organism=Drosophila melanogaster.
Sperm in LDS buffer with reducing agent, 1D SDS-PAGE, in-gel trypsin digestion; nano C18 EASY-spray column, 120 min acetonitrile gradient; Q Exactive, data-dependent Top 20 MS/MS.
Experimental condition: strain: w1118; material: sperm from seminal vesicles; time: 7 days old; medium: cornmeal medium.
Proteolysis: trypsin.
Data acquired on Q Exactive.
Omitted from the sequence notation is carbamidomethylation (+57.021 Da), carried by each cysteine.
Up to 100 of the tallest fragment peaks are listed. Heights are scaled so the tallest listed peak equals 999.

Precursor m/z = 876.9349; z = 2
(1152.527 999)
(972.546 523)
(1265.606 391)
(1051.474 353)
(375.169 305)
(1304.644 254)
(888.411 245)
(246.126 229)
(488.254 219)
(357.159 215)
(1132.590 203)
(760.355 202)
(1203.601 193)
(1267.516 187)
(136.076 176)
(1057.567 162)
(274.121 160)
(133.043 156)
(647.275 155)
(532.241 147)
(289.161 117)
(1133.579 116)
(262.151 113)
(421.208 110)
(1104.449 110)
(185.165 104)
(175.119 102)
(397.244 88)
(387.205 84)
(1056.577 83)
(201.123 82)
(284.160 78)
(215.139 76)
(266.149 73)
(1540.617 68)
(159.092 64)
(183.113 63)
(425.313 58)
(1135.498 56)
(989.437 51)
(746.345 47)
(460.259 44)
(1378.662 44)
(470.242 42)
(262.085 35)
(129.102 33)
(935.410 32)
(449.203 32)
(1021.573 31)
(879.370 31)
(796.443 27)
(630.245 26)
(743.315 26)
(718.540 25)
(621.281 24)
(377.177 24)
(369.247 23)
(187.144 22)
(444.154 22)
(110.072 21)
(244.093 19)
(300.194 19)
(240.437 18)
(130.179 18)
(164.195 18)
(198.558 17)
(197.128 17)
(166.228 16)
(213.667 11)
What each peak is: 175.119 y1 +R; 289.161 y2 +N; 532.241 y4 +NE; 647.275 y5 +D; 760.355 y6 +L; 888.411 y7 +Q; 1051.474 y8 +Y; 1152.527 y9 +T; 1265.606 y10 +I; 215.139 b2 +LT; 375.169 b3 +C; 488.254 b4 +L; 630.245 y5-NH3; 1135.498 y9-NH3; 197.128 b2-H2O; 357.159 b3-H2O; 470.242 b4-H2O; 1203.601 b10-H2O; 187.144 a2; 460.259 a4; 244.093 internal-NE; 246.126 internal-CL-CO; 262.085 internal-TC; 274.121 internal-CL; 387.205 internal-CLI; 133.043 imm. C(cam); 136.076 imm. Y
Possible sequences:
1) LTCLITYQLDNENR - 99%
Modified residues: only the fixed ones | Calculated monoisotopic mass: 1751.8512 Da | Error: +2.3 ppm | Share of listed intensity explained: 60% | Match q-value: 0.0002 | Precursor neutral mass: 1751.855 Da | Residues the ladder does not order: L1-T2, N11-E12